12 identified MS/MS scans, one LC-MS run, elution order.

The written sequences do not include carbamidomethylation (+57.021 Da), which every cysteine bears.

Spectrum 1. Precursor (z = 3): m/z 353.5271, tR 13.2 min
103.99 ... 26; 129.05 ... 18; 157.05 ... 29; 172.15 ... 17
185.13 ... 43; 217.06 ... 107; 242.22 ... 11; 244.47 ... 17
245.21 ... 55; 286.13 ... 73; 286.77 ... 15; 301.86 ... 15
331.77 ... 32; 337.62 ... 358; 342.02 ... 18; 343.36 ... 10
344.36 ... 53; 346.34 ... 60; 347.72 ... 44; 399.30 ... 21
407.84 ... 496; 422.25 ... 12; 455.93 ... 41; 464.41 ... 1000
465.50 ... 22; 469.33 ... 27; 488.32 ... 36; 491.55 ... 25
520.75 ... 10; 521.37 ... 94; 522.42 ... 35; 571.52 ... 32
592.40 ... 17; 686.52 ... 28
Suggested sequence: MLKDPQAQK [near certain]
Order not fixed by the main ion series: P5-Q6, A7-K9
Ion assignments: [(464.41, "y8^2"), (407.84, "y7^2"), (217.06, "a2"), (346.34, "y3"), (245.21, "b2"), (488.32, "b4"), (571.52, "y5"), (686.52, "y6")]

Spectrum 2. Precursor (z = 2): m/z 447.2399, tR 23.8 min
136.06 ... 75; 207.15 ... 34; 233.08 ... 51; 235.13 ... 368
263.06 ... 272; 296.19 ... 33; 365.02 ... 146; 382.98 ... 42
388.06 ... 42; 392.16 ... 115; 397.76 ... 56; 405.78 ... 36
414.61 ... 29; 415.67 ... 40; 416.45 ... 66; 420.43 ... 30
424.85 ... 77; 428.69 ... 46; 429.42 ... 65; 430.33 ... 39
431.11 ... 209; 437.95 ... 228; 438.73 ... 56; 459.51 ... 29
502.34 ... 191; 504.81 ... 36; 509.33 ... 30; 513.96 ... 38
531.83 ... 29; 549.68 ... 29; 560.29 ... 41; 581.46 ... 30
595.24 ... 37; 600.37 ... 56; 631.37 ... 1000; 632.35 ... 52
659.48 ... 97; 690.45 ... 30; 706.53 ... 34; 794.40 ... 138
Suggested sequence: VYEGQLGK [near certain]
Order not fixed by the main ion series: G4-L6, G7-K8
Ion assignments: [(631.37, "y6"), (235.13, "a2"), (263.06, "b2"), (437.95, "p-H2O^2"), (431.11, "b4-H2O"), (502.34, "y5"), (794.40, "y7"), (392.16, "b3"), (136.06, "Imm-Y"), (397.76, "y7^2"), (632.35, "y6 iso1"), (560.29, "b5-NH3"), (690.45, "b6")]

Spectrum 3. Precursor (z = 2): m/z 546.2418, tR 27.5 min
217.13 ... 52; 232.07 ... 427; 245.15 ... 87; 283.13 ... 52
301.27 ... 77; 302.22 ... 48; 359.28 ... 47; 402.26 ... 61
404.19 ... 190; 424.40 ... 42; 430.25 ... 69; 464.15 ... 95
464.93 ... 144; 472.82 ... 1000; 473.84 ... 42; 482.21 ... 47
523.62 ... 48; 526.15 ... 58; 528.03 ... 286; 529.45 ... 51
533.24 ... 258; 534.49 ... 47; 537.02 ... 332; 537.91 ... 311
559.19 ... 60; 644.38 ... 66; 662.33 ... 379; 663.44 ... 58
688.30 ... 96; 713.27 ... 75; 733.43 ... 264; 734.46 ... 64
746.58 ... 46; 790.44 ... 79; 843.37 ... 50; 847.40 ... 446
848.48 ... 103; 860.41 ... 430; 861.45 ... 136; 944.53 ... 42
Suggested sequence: FPNAEEGDGR [near certain]
Order not fixed by the main ion series: G7-D8, G9-R10
Ion assignments: [(472.82, "y9^2"), (847.40, "y8"), (860.41, "b8"), (232.07, "y2"), (662.33, "y6"), (537.02, "p-H2O^2"), (733.43, "y7"), (533.24, "y5"), (404.19, "y4"), (861.45, "b8 iso1"), (848.48, "y8 iso1"), (688.30, "b6"), (245.15, "b2"), (430.25, "b4"), (644.38, "y6-H2O"), (734.46, "y7 iso1"), (402.26, "a4"), (559.19, "b5"), (663.44, "y6 iso1"), (217.13, "a2"), (843.37, "b8-NH3"), (359.28, "b3"), (944.53, "y9"), (424.40, "y8^2")]

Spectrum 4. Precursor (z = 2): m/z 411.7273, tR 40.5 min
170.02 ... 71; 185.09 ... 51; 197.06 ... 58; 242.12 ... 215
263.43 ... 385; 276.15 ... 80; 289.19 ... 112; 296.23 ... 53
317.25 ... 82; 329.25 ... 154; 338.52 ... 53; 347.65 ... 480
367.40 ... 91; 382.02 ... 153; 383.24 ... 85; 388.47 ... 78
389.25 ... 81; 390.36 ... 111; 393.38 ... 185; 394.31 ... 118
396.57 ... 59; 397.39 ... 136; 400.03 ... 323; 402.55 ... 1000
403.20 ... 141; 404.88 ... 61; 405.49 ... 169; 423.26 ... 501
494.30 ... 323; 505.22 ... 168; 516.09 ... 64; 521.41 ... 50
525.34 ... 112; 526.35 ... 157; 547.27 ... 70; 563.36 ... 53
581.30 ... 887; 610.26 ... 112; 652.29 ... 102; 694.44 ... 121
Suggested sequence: GAISAFTR [near certain]
Order not fixed by the main ion series: G1-A2, T7-R8
Ion assignments: [(402.55, "p-H2O^2"), (581.30, "y5"), (423.26, "y3"), (347.65, "y6^2"), (494.30, "y4"), (242.12, "b3"), (329.25, "b4"), (694.44, "y6"), (276.15, "y2"), (547.27, "b6"), (563.36, "y5-H2O")]

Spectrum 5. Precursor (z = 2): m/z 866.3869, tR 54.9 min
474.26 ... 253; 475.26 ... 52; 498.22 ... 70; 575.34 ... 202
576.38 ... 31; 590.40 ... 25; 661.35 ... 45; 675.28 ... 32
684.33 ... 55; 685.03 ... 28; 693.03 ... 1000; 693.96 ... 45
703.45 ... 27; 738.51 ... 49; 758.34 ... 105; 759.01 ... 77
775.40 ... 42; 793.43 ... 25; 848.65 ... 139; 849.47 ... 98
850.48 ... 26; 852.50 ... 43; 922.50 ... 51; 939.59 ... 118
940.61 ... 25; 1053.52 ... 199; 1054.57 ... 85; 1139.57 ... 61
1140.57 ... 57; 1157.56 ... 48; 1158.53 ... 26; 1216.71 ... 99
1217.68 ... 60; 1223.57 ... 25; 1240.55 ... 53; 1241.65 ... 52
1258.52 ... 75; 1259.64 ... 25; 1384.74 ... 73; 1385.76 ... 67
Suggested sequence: ESMPAYNSNYTPTTR [near certain]
Order not fixed by the main ion series: E1-S2, P4-A5, S8-N9, P12-R15
Ion assignments: [(693.03, "y12^2"), (474.26, "y4"), (575.34, "y5"), (1053.52, "y9"), (939.59, "y8"), (758.34, "y13^2"), (1216.71, "y10"), (1054.57, "y9 iso1"), (1258.52, "b11"), (1384.74, "y12"), (498.22, "b5-H2O"), (1385.76, "y12 iso1"), (1139.57, "b10-H2O"), (1217.68, "y10 iso1"), (1240.55, "b11-H2O"), (475.26, "y4 iso1"), (922.50, "y8-NH3"), (738.51, "y6"), (1157.56, "b10"), (661.35, "b6-H2O"), (775.40, "b7-H2O"), (576.38, "y5 iso1"), (1158.53, "b10 iso1"), (940.61, "y8 iso1"), (793.43, "b7"), (1259.64, "b11 iso1")]

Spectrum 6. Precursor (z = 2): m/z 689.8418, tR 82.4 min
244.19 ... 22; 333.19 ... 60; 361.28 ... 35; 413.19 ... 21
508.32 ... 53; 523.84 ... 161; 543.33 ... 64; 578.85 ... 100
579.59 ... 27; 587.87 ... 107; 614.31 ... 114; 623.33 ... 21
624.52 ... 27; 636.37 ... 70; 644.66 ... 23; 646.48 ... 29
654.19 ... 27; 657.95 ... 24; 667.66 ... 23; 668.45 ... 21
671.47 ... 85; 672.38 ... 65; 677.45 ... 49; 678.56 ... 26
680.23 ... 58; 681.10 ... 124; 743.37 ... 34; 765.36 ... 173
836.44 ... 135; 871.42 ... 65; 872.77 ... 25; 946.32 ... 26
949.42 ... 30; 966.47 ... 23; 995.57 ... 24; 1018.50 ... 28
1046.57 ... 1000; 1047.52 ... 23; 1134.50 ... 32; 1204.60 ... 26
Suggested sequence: GFQPLAEQFGER [near certain]
Order not fixed by the main ion series: G1-F2, G10-E11
Ion assignments: [(1046.57, "y9"), (765.36, "y6"), (523.84, "y9^2"), (836.44, "y7"), (681.10, "p-H2O^2"), (614.31, "b6"), (587.87, "y10^2"), (578.85, "y10-H2O^2"), (636.37, "y5"), (871.42, "b8"), (543.33, "b5"), (333.19, "b3"), (508.32, "y4"), (361.28, "y3"), (743.37, "b7"), (949.42, "y8"), (1018.50, "b9"), (1204.60, "b11"), (413.19, "b4-NH3")]

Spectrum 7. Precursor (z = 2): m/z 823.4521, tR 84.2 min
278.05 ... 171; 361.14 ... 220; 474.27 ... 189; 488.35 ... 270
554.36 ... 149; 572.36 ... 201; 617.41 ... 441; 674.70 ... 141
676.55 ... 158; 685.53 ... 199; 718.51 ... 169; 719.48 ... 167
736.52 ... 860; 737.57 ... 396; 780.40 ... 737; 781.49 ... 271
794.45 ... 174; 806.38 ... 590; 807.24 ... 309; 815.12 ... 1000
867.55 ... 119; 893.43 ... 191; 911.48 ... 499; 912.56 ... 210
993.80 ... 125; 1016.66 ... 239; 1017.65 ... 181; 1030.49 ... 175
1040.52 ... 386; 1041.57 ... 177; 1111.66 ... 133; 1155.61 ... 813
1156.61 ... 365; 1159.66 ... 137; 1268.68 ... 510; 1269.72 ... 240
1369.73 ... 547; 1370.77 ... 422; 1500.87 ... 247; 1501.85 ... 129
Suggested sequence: ATAVSSIVDADKDLIK [very likely]
Order not fixed by the main ion series: A1-I7, V8-D11, D13-K16
Ion assignments: [(1369.73, "b14-NH3"), (1370.77, "b14-NH3 iso1"), (488.35, "y4"), (1016.66, "y9"), (1017.65, "y9 iso1"), (1030.49, "b11"), (1111.66, "y10-H2O")]

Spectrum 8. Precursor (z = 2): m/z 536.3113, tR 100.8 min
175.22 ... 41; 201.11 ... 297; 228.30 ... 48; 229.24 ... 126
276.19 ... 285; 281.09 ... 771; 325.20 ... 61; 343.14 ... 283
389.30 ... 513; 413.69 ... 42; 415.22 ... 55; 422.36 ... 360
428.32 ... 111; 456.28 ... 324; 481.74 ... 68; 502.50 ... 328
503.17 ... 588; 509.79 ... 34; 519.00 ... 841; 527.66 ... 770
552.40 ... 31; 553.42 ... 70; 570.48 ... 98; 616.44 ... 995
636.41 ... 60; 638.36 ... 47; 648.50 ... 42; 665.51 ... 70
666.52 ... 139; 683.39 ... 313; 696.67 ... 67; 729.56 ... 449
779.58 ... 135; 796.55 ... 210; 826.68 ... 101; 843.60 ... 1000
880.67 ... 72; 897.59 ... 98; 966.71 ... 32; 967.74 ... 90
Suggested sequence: DLNLNIITR [near certain]
Order not fixed by the main ion series: D1-L2
Ion assignments: [(843.60, "y7"), (616.44, "y5"), (527.66, "p-H2O^2"), (389.30, "y3"), (729.56, "y6"), (422.36, "y7^2"), (502.50, "y4"), (456.28, "b4"), (683.39, "b6"), (201.11, "a2"), (276.19, "y2"), (343.14, "b3"), (796.55, "b7"), (666.52, "b6-NH3"), (779.58, "b7-NH3"), (229.24, "b2"), (428.32, "a4"), (897.59, "b8"), (570.48, "b5"), (880.67, "b8-NH3"), (553.42, "b5-NH3"), (665.51, "b6-H2O"), (325.20, "b3-H2O"), (175.22, "y1"), (552.40, "b5-H2O")]

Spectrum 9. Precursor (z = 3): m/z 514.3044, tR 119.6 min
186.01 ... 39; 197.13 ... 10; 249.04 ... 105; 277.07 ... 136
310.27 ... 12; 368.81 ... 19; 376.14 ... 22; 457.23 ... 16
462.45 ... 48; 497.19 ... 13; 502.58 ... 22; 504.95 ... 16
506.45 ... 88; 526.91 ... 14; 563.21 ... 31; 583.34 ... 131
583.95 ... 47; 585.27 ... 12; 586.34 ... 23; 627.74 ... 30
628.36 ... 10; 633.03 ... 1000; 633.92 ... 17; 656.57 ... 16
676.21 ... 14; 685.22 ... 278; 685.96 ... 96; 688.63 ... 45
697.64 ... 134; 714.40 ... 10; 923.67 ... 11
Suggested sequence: FEVLEPLKEVLPK [near certain]
Order not fixed by the main ion series: L4-E5, P6-K13
Ion assignments: [(633.03, "y11^2"), (277.07, "b2"), (697.64, "y12^2"), (583.34, "y10^2"), (249.04, "a2"), (462.45, "y8^2"), (688.63, "y12-H2O^2"), (376.14, "b3"), (923.67, "y8")]

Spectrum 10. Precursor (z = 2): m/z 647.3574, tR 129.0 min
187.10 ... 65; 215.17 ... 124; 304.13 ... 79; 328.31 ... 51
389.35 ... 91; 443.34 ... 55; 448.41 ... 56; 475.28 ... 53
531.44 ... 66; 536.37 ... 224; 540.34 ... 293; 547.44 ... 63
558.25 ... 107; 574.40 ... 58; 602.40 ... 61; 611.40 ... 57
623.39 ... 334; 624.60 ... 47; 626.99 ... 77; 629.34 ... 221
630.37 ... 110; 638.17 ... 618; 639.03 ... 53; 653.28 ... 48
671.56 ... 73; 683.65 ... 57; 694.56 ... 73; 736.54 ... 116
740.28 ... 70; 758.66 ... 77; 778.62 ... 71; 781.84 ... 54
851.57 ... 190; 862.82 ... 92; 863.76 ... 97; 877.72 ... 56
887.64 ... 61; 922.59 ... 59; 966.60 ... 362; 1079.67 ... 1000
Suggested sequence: TIIDDLSFTIR [near certain]
Order not fixed by the main ion series: T1-I2, T9-R11
Ion assignments: [(1079.67, "y9"), (638.17, "p-H2O^2"), (966.60, "y8"), (623.39, "y5"), (540.34, "b5-H2O or y9^2"), (536.37, "y4"), (851.57, "y7"), (215.17, "b2"), (736.54, "y6"), (558.25, "b5"), (389.35, "y3"), (671.56, "b6"), (531.44, "y9-H2O^2"), (187.10, "a2"), (887.64, "b8-H2O"), (443.34, "b4"), (328.31, "b3")]

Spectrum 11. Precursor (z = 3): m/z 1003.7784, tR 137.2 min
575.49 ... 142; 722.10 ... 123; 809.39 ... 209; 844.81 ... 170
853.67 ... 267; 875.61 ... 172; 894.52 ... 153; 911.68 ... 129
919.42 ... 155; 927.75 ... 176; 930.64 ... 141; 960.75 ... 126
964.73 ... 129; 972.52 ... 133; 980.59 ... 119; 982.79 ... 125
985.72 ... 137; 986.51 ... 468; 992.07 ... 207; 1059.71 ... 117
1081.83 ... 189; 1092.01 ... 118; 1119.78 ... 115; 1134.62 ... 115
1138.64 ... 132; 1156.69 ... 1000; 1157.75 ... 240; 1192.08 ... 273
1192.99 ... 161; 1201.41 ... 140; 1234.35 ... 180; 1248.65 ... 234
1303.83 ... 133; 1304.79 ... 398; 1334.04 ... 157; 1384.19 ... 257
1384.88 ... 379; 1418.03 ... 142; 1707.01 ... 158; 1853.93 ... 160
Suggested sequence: ETNNNTCIEEVWSEFPSYTQYEIR [very likely]
Order not fixed by the main ion series: E1-V11, W12-E14, T19-R24
Ion assignments: [(1156.69, "y9"), (1304.79, "b11"), (853.67, "y13^2"), (1157.75, "y9 iso1"), (809.39, "y6"), (927.75, "b15^2"), (1853.93, "b15"), (1707.01, "b14"), (930.64, "b8-NH3"), (972.52, "y7"), (1303.83, "y10"), (1138.64, "y9-H2O"), (1092.01, "b18-H2O^2"), (1059.71, "y8")]

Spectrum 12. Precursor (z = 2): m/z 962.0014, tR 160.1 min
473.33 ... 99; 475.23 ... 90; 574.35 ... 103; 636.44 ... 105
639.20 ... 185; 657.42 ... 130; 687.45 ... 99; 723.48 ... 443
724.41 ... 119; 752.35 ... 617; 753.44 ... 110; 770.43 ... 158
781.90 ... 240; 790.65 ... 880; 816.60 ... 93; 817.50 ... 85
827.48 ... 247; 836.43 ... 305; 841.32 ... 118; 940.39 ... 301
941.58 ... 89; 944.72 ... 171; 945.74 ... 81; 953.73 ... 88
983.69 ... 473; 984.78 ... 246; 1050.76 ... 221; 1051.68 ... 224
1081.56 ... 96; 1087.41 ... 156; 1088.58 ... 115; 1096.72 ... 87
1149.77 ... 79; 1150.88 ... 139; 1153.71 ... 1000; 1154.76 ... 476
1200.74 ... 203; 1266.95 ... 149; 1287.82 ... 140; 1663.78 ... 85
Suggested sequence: (-17.03)-QMTPDTIGLFISYLVNK [near certain]
Order not fixed by the main ion series: Q1-M2, P4-T6, L14-K17
Ion assignments: [(1153.71, "y10"), (790.65, "y14^2"), (752.35, "b7-H2O"), (1154.76, "y10 iso1"), (983.69, "y8"), (723.48, "y6"), (836.43, "y7"), (940.39, "b9"), (827.48, "b8"), (984.78, "y8 iso1"), (1200.74, "b11"), (639.20, "b6-H2O"), (770.43, "b7"), (1087.41, "b10"), (1266.95, "y11"), (1287.82, "b12"), (657.42, "b6"), (724.41, "y6 iso1"), (841.32, "y15^2"), (1088.58, "b10 iso1"), (636.44, "y5"), (473.33, "y4"), (941.58, "b9 iso1"), (1096.72, "y9")]

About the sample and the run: In terms of species, the sample is from Bacillus subtilis subsp. subtilis str. 168. Sample details: strain: 168 trp+; material: cells; extract: trypsin digest; method: LTQ Orbitrap Elite, CID. Protein cleavage by trypsin. Fragmentation by CID. The fragment scans are low resolution (about ±0.5 m/z).